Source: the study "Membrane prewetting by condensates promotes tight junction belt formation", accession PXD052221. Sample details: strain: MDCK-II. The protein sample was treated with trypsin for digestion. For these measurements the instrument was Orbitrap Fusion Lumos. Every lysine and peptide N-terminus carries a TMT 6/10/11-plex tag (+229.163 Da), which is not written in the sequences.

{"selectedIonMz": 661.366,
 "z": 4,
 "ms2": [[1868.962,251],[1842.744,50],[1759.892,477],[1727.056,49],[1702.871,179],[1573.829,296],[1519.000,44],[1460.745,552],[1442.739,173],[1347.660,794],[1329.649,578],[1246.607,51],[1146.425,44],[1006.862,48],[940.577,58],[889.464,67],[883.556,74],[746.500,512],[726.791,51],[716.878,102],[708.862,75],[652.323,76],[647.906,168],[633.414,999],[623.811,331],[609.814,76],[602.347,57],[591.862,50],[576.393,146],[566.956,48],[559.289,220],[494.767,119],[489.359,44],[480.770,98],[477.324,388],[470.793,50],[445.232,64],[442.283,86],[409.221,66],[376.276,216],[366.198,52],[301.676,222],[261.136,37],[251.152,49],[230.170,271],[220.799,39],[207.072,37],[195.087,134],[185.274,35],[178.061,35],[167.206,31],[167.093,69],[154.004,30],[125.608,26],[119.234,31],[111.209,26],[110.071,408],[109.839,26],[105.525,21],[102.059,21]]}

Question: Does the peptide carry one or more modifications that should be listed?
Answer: No modification to report.

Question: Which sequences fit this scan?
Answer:
1. RTDETGVEETILEGHLGVTK - 0.99

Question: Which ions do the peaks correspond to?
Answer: 376.276 = y1, 477.324 = y2, 576.393 = y3, 633.414 = y4, 746.500 = y5, 883.556 = y6, 442.283 = y6++, 940.577 = y7, 470.793 = y7++, 591.862 = y9++, 602.347 = b3, 301.676 = b3++, 366.198 = b4++, 889.464 = b6, 445.232 = b6++, 494.767 = b7++, 559.289 = b8++, 1246.607 = b9, 623.811 = b9++, 1347.660 = b10, 1460.745 = b11, 1573.829 = b12, 1702.871 = b13, 1759.892 = b14, 1329.649 = b10-H2O, 1442.739 = b11-H2O, 167.093 = int GH-CO, 195.087 = int GH, 251.152 = int HL, 110.071 = imm H, 230.170 = whole tag

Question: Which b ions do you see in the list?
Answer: b3, b4, b6, b7, b8, b9, b10, b11, b12, b13 and b14.

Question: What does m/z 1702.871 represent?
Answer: m/z 1702.871 represents b13, namely the first 13 residues (RTDETGVEETILE), charge 1+.